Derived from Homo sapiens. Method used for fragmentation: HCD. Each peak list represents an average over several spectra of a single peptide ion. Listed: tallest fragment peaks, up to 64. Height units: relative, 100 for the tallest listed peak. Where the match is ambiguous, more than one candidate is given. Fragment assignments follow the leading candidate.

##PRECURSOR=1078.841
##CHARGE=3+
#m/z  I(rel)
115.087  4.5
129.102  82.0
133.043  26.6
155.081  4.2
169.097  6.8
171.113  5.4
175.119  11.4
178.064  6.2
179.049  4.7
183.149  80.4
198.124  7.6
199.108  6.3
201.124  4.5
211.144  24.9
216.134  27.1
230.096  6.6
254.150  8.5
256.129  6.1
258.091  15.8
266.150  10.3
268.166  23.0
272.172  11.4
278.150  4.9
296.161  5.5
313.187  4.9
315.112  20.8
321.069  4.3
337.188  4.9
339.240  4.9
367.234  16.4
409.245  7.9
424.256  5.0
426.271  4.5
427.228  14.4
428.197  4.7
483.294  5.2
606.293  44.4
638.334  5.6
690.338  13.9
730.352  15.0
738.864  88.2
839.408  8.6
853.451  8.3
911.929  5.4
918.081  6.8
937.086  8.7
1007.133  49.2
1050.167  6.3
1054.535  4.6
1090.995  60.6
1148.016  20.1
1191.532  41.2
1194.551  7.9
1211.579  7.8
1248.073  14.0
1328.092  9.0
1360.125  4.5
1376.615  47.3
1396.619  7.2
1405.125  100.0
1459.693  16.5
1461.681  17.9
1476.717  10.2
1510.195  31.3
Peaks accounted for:
- y1 +R, 175.119
- y2 +P, 272.172
- y10, 1211.579
- y10^2, 606.293
- y12^2 +PA, 690.338
- y13 +P, 1476.717
- y13^2, 738.864
- y16^2 +SC(cam)V, 911.929
- y19^2 +PC(cam)T, 1090.995
- y20^2 +N, 1148.016
- y22^2 +LS, 1248.073
- y23^2 +C(cam), 1328.092
- y24^2 +P, 1376.615
- y25^2 +G, 1405.125
- y26^2 +I, 1461.681
- y27^2 +P, 1510.195
- y27^3, 1007.133
- b2 +SK, 216.134
- b3 +P, 313.187
- b4 +I, 426.271
- b5 +G, 483.294
- b10, 1054.535
- b22^2, 1191.532
- y10-17, 1194.551
- y13-17, 1459.693
- y13-17^2, 730.352
- y25-17^2, 1396.619
- b2-18, 198.124
- b2-17, 199.108
- b3-17, 296.161
- b4-17, 409.245
- internal GP, 155.081
- internal PA, 169.097
- internal IG, 171.113
- internal PI-28, 183.149
- internal LS, 201.124
- internal PI, 211.144
- internal PC(cam)-28, 230.096
- internal PC(cam), 258.091
- internal PPA, 266.150
- internal PIG, 268.166
- internal GPC(cam), 315.112
- internal KPI, 339.240
- internal IGPC(cam), 428.197
- internal PIGPC(cam)L, 638.334
- immonium C(cam), 133.043
Rank 1: SKPIGPC(cam)LSNPC(cam)TSC(cam)VPPAPC(cam)TPC(cam)APRPR
P(correct): 99%
Not ruled out: none close
Modifications: carbamidomethylation on C7, carbamidomethylation on C12, carbamidomethylation on C15, carbamidomethylation on C21 and carbamidomethylation on C24
Elemental formula: C134H220N42O41S5
Calculated mass: 3233.5025 Da
Share of listed intensity explained: 82%
Taxon: Homo sapiens